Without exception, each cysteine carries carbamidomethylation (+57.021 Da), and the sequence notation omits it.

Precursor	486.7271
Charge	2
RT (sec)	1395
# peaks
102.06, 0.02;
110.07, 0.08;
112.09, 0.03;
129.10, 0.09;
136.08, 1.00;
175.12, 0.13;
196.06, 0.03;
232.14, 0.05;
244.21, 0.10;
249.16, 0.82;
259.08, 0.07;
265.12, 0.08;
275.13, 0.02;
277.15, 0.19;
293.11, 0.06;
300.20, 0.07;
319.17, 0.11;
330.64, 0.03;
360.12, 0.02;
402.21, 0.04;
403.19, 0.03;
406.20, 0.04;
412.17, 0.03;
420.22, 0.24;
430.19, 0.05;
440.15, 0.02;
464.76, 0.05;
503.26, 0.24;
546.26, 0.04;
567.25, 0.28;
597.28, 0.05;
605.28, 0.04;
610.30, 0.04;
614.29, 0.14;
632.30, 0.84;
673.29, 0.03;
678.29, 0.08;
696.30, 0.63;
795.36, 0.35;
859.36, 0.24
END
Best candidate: LYEM(ox)TSGR (99%)
Cleavages seen: 7 of 7
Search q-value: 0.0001
Protein: Multidrug resistance protein, putative (EHI_100320, C4M0V2)
Precursor neutral mass: 971.440 Da
Fragment ions: 175.12 is y1; 232.14 is y2; 319.17 is y3; 420.22 is y4; 567.25 is y5; 696.30 is y6; 859.36 is y7; 430.19 is y7 2+; 277.15 is b2; 406.20 is b3; 402.21 is y4-H2O; 403.19 is y4-NH3; 503.26 is y5-CH4SO; 275.13 is y5-H2O 2+; 632.30 is y6-CH4SO; 678.29 is y6-H2O; 795.36 is y7-CH4SO; 249.16 is a2; 265.12 is int YE-CO; 293.11 is int YE; 440.15 is int YEM(ox); 102.06 is immonium E; 112.09 is immonium R-NH3; 136.08 is immonium Y

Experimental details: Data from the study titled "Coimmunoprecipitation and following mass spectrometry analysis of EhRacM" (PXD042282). The sample derives from Entamoeba histolytica HM-1:IMSS. The sample: strain: HM-1:IMSS; material: trophozoites; genotype: empty vector (pEhEx-HA mock); treatment: DSP crosslinking; medium: BIS medium; extract: anti-HA co-immunoprecipitation eluate. The protein sample was treated with trypsin for digestion. Recorded on Orbitrap Fusion Lumos.